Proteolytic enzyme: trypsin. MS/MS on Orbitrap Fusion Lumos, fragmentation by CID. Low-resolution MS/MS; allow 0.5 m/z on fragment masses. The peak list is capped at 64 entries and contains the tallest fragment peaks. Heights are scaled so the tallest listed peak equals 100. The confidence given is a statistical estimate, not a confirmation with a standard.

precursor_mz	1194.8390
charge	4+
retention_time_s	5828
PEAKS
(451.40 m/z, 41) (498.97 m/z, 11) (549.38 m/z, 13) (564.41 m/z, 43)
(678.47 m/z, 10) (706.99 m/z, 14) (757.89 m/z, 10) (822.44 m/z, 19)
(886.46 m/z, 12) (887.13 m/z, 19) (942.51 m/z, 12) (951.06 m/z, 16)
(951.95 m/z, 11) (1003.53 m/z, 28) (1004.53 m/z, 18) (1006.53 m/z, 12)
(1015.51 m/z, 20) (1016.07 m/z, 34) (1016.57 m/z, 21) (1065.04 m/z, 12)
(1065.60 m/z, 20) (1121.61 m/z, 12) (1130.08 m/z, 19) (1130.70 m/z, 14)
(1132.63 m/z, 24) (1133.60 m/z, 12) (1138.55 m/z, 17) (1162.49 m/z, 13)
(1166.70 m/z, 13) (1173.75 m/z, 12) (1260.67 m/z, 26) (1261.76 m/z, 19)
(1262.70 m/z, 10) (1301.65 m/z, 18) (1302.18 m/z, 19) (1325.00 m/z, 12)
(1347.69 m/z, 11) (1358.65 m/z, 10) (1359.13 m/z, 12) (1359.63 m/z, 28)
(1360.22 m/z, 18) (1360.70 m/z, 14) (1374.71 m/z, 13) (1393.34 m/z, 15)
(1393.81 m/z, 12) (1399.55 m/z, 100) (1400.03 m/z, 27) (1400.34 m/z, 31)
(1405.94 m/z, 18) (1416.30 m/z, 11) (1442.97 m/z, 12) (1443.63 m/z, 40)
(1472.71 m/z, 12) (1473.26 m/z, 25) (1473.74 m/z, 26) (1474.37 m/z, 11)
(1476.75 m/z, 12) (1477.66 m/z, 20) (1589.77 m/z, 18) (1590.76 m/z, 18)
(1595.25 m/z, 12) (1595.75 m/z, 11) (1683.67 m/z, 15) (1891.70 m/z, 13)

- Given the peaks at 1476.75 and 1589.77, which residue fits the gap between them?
  The spacing of 113.02 matches leucine or isoleucine (L/I), whose residue mass is 113.08.

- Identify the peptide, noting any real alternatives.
  [Acetyl]-ADIDNK[TMTpro]EQSELDQDLDDVEEVEEEETGEETK[TMTpro]LK[TMTpro]
Confidence in the match: very strong, 99%

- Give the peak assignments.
  y1 = 451.40, y3++ = 498.97, y4++ = 549.38, y2 = 564.41, y6++ = 678.47, y7++ = 706.99, y11++ = 951.06, b6 = 1003.53, b6 isotope = 1004.53, y12++ = 1015.51, y13++ = 1065.04, b7 = 1132.63, b7 isotope = 1133.60, b8 = 1260.67, b8 isotope = 1261.76, y17++ = 1301.65, b20++ = 1325.00, b9 = 1347.69, y18++ = 1359.13, b32+++ = 1442.97, y20++ = 1472.71, b10 = 1476.75, b11 = 1589.77, b11 isotope = 1590.76

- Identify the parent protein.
  Nucleosome assembly protein 1-like 1 (NAP1L1, P55209), residues 2 to 34.

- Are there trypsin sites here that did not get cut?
  Yes: after K6 and K31 (2 in all).

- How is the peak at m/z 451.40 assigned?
  At m/z 451.40 the ion is y1, which denotes the last residue (K), charge 1+.